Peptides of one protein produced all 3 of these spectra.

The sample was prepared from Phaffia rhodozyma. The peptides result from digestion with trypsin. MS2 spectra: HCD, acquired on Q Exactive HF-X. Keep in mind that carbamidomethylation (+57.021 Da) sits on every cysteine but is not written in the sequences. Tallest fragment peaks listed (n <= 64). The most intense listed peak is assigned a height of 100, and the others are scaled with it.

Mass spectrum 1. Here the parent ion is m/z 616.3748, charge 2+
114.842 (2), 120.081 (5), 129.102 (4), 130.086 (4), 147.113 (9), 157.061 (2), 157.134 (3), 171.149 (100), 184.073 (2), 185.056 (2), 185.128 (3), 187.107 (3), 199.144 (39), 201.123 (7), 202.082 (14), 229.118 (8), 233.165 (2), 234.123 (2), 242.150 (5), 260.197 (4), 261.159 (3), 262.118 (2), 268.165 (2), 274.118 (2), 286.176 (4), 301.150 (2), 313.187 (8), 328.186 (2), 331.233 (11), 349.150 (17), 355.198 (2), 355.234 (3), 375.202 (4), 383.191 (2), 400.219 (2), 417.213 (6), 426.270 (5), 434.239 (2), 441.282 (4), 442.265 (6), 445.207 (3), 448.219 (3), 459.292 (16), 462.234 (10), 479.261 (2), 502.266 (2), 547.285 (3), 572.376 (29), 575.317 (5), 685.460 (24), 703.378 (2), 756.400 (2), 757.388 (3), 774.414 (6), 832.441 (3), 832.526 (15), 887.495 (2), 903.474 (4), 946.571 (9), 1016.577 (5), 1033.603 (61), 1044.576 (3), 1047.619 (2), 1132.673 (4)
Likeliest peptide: VVSNFIIQALK - 99%
Peak annotations:
114.842 2 ?
120.081 5 F immonium
129.102 4 y1-H2O
130.086 4 y1-NH3
147.113 9 y1
157.061 2 ?
157.134 3 internal AL-CO
171.149 100 a2
184.073 2 internal SN-H2O
185.056 2 ?
185.128 3 internal AL
187.107 3 internal VS
199.144 39 b2
201.123 7 ?
202.082 14 internal SN
229.118 8 ?
233.165 2 internal FI-CO
234.123 2 internal NF-CO
242.150 5 internal IQ
260.197 4 y2
261.159 3 internal FI
262.118 2 internal NF
268.165 2 b3-H2O
274.118 2 ?
286.176 4 b3
301.150 2 internal VSN
313.187 8 internal IQA
328.186 2 ?
331.233 11 y3
349.150 17 internal SNF
355.198 2 ?
355.234 3 internal IIQ
375.202 4 internal NFI
383.191 2 b4-NH3
400.219 2 b4
417.213 6 ?
426.270 5 internal IIQA
434.239 2 ?
441.282 4 y4-H2O
442.265 6 y4-NH3
445.207 3 ?
448.219 3 internal VSNF
459.292 16 y4
462.234 10 internal SNFI
479.261 2 ?
502.266 2 ?
547.285 3 b5
572.376 29 y5
575.317 5 ?
685.460 24 y6
703.378 2 ?
756.400 2 ?
757.388 3 ?
774.414 6 ?
832.441 3 ?
832.526 15 y7
887.495 2 ?
903.474 4 ?
946.571 9 y8
1016.577 5 y9-NH3
1033.603 61 y9
1044.576 3 ?
1047.619 2 ?
1132.673 4 y10

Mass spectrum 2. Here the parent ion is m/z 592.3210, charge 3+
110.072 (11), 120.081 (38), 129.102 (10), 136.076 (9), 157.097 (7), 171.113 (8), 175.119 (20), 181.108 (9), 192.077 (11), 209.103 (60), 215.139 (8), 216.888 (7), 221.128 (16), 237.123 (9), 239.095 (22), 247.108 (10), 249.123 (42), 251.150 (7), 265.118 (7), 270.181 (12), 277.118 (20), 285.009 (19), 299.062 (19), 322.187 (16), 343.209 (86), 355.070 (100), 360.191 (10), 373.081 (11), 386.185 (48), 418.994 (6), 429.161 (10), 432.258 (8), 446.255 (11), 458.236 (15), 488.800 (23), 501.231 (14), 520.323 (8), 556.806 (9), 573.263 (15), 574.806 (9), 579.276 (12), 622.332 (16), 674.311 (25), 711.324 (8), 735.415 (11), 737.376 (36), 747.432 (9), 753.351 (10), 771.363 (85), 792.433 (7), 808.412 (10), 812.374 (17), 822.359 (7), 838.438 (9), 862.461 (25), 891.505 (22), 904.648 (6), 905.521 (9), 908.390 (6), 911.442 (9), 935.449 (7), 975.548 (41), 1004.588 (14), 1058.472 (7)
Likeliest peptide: VGIIHK[GG]EIPTDDPAR - 99%
Peak annotations:
110.072 11 H immonium
120.081 38 ?
129.102 10 a2
136.076 9 ?
157.097 7 b2
171.113 8 ?
175.119 20 y1
181.108 9 ?
192.077 11 ?
209.103 60 ?
215.139 8 ?
216.888 7 ?
221.128 16 ?
237.123 9 ?
239.095 22 ?
247.108 10 ?
249.123 42 ?
251.150 7 ?
265.118 7 ?
270.181 12 b3
277.118 20 ?
285.009 19 ?
299.062 19 ?
322.187 16 ?
343.209 86 y3
355.070 100 ?
360.191 10 ?
373.081 11 ?
386.185 48 y7++
418.994 6 ?
429.161 10 internal PTDD
432.258 8 ?
446.255 11 b7++
458.236 15 y4
488.800 23 ?
501.231 14 ?
520.323 8 b5
556.806 9 ?
573.263 15 y5
574.806 9 ?
579.276 12 ?
622.332 16 internal IHK[GG]E
674.311 25 y6
711.324 8 ?
735.415 11 ?
737.376 36 ?
747.432 9 ?
753.351 10 y7-H2O
771.363 85 y7
792.433 7 ?
808.412 10 ?
812.374 17 ?
822.359 7 ?
838.438 9 y14++
862.461 25 ?
891.505 22 b7
904.648 6 ?
905.521 9 ?
908.390 6 ?
911.442 9 ?
935.449 7 ?
975.548 41 ?
1004.588 14 b8
1058.472 7 ?

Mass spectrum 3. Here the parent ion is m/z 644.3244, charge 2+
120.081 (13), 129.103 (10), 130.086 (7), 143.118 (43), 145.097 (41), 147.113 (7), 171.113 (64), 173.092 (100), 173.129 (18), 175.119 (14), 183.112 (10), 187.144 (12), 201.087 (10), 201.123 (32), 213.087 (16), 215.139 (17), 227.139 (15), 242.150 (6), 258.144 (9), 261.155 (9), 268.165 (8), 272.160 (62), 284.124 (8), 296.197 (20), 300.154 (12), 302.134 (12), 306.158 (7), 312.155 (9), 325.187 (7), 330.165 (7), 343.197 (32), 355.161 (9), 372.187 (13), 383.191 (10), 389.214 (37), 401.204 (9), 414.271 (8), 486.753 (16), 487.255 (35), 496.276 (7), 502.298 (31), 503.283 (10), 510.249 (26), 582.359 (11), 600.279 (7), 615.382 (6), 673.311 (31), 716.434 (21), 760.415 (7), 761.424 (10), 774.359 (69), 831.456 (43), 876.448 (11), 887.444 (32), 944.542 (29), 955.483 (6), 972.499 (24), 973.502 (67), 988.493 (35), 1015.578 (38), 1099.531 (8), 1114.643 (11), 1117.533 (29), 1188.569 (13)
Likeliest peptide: VAETLTYGFMR - 99%
Peak annotations:
120.081 13 F immonium
129.103 10 ?
130.086 7 ?
143.118 43 a2
145.097 41 ?
147.113 7 ?
171.113 64 b2
173.092 100 ?
173.129 18 ?
175.119 14 y1
183.112 10 ?
187.144 12 ?
201.087 10 ?
201.123 32 ?
213.087 16 ?
215.139 17 ?
227.139 15 ?
242.150 6 ?
258.144 9 ?
261.155 9 ?
268.165 8 ?
272.160 62 a3
284.124 8 internal AET-H2O
296.197 20 ?
300.154 12 b3
302.134 12 internal AET
306.158 7 y2
312.155 9 ?
325.187 7 ?
330.165 7 ?
343.197 32 ?
355.161 9 ?
372.187 13 ?
383.191 10 b4-H2O
389.214 37 ?
401.204 9 b4
414.271 8 ?
486.753 16 ?
487.255 35 ?
496.276 7 b5-H2O
502.298 31 ?
503.283 10 ?
510.249 26 y4
582.359 11 ?
600.279 7 ?
615.382 6 ?
673.311 31 y5
716.434 21 ?
760.415 7 ?
761.424 10 ?
774.359 69 y6
831.456 43 ?
876.448 11 ?
887.444 32 y7
944.542 29 ?
955.483 6 ?
972.499 24 ?
973.502 67 ?
988.493 35 y8
1015.578 38 ?
1099.531 8 y9-H2O
1114.643 11 ?
1117.533 29 y9
1188.569 13 y10

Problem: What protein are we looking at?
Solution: UDP-glucuronate decarboxylase (A0A0F7SHV6).

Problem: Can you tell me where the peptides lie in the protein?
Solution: VAETLTYGFMR (237-247), VVSNFIIQALK (273-283), VGIIHKEIPTDDPAR (356-370).

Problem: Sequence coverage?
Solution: 9% of the sequence (37 out of 410 residues).